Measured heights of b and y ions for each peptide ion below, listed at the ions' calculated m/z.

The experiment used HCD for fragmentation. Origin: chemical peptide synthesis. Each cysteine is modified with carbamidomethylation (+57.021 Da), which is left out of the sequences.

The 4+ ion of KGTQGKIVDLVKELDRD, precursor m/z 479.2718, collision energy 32
- 647.299 ... 100 <y5>
- 775.394 ... 70 <y6>
- 518.257 ... 51 <y4>
- 388.201 ... 44 <y6++>
- 601.325 ... 43 <y10++>
- 595.995 ... 37 <y16+++>
- 551.791 ... 28 <y9++>
- 290.146 ... 23 <y2>
- 464.267 ... 23 <b9++>
- 494.277 ... 22 <y8++>
- 657.867 ... 22 <y11++>
- 600.346 ... 21 <b6>
- 405.173 ... 19 <y3>
- 520.809 ... 14 <b10++>
- 750.425 ... 11 <y13++>
- 874.463 ... 11 <y7>
- 186.124 ... 10 <b2>
- 437.735 ... 10 <y7++>
- 357.219 ... 7 <b7++>
- 576.988 ... 7 <y15+++>
- 472.251 ... 6 <b5>
- 134.045 ... 5 <y1>
- 292.159 ... 5 <y7+++>
- 406.753 ... 5 <b8++>
- 543.305 ... 5 <y14+++>
- 812.499 ... 5 <b8>
- 1102.574 ... 5 <y9>
- 415.230 ... 4 <b4>
- 713.430 ... 4 <b7>
- 927.526 ... 4 <b9>
- 287.171 ... 2 <b3>
- 721.914 ... 2 <y12++>
- 814.454 ... 2 <y14++>
- 1040.610 ... 2 <b10>

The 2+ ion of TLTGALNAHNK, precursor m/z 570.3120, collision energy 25
- 463.246 ... 100 <y9++>
- 925.485 ... 78 <y9>
- 215.139 ... 52 <b2>
- 824.437 ... 31 <y8>
- 696.379 ... 17 <y6>
- 583.295 ... 15 <y5>
- 316.187 ... 13 <b3>
- 519.788 ... 11 <y10++>
- 261.156 ... 10 <y2>
- 767.416 ... 8 <y7>
- 398.215 ... 6 <y3>
- 444.245 ... 5 <b5>
- 469.252 ... 5 <y4>
- 412.722 ... 4 <y8++>
- 879.468 ... 4 <b9>
- 147.113 ... 3 <y1>
- 373.208 ... 2 <b4>
- 557.329 ... 2 <b6>
- 993.511 ... 2 <b10>
- 384.212 ... 1 <y7++>
- 742.409 ... 1 <b8>

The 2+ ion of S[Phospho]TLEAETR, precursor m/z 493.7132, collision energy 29
- 605.289 ... 100 <y5>
- 476.246 ... 41 <y4>
- 718.373 ... 23 <y6>
- 276.167 ... 17 <y2>
- 405.209 ... 11 <y3>
- 819.421 ... 7 <y7>
- 175.119 ... 5 <y1>
- 359.690 ... 5 <y6++>
- 382.137 ... 3 <b3>
- 269.053 ... 2 <b2>

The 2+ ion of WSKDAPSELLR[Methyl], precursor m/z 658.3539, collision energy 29
- 728.430 ... 100 <y6>
- 914.494 ... 96 <y8>
- 521.798 ... 91 <y9++>
- 799.467 ... 58 <y7>
- 565.314 ... 54 <y10++>
- 588.278 ... 21 <b5>
- 1042.589 ... 21 <y9>
- 517.241 ... 19 <b4>
- 1129.621 ... 16 <y10>
- 274.119 ... 10 <b2>
- 189.135 ... 9 <y1>
- 402.214 ... 9 <b3>
- 631.377 ... 7 <y5>
- 415.303 ... 5 <y3>
- 1127.573 ... 2 <b10>
- 302.219 ... 1 <y2>
- 364.719 ... 1 <y6++>
- 544.345 ... 1 <y4>

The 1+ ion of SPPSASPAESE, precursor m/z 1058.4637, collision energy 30
- 532.225 ... 100 <y5>
- 971.432 ... 51 <y10>
- 874.379 ... 43 <y9>
- 527.246 ... 41 <b6>
- 619.257 ... 36 <y6>
- 440.214 ... 34 <b5>
- 185.092 ... 26 <b2>
- 824.378 ... 23 <b9>
- 282.145 ... 11 <b3>
- 695.336 ... 9 <b8>
- 364.135 ... 8 <y3>

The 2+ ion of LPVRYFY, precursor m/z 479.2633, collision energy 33
- 844.435 ... 100 <y6>
- 422.721 ... 74 <y6++>
- 747.382 ... 62 <y5>
- 648.314 ... 25 <y4>
- 182.081 ... 23 <y1>
- 776.445 ... 6 <b6>
- 329.150 ... 5 <y2>
- 211.144 ... 4 <b2>
- 466.314 ... 4 <b4>
- 629.377 ... 3 <b5>
- 492.213 ... 1 <y3>

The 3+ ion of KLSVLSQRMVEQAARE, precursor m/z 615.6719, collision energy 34
- 802.405 ... 100 <y7>
- 858.957 ... 53 <y15++>
- 709.364 ... 18 <y12++>
- 758.899 ... 12 <y13++>
- 652.822 ... 11 <y11++>
- 242.186 ... 5 <b2>
- 574.294 ... 4 <y5>
- 703.337 ... 3 <y6>
- 933.446 ... 3 <y8>
- 148.060 ... 2 <y1>
- 446.236 ... 2 <y4>
- 609.306 ... 2 <y10++>

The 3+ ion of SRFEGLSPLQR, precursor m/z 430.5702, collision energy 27
- 513.314 ... 100 <y4>
- 690.357 ... 52 <b6>
- 257.161 ... 51 <y4++>
- 577.273 ... 45 <b5>
- 600.346 ... 31 <y5>
- 416.262 ... 28 <y3>
- 777.389 ... 22 <b7>
- 300.677 ... 14 <y5++>
- 303.178 ... 13 <y2>
- 389.198 ... 9 <b7++>
- 175.119 ... 8 <y1>
- 520.251 ... 8 <b4>
- 244.140 ... 2 <b2>
- 391.209 ... 2 <b3>
- 345.682 ... 1 <b6++>

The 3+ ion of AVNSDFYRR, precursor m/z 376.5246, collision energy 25
- 479.230 ... 100 <y7++>
- 528.765 ... 15 <y8++>
- 321.180 ... 10 <y4++>
- 422.209 ... 7 <y6++>
- 171.113 ... 5 <b2>
- 175.119 ... 2 <y1>
- 378.693 ... 1 <y5++>

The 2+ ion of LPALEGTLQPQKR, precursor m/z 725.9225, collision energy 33
- 927.537 ... 100 <y8>
- 669.380 ... 86 <y12++>
- 1056.580 ... 79 <y9>
- 282.181 ... 78 <b3>
- 528.325 ... 65 <y4>
- 1240.701 ... 43 <y11>
- 1169.664 ... 36 <y10>
- 175.119 ... 31 <y1>
- 211.144 ... 31 <b2>
- 769.468 ... 26 <y6>
- 656.384 ... 25 <y5>
- 870.516 ... 19 <y7>
- 524.308 ... 17 <b5>
- 585.336 ... 15 <y10++>
- 620.854 ... 13 <y11++>
- 395.265 ... 12 <b4>
- 682.377 ... 7 <b7>
- 528.793 ... 6 <y9++>
- 923.520 ... 4 <b9>
- 303.214 ... 2 <y2>
- 431.272 ... 2 <y3>
- 464.272 ... 2 <y8++>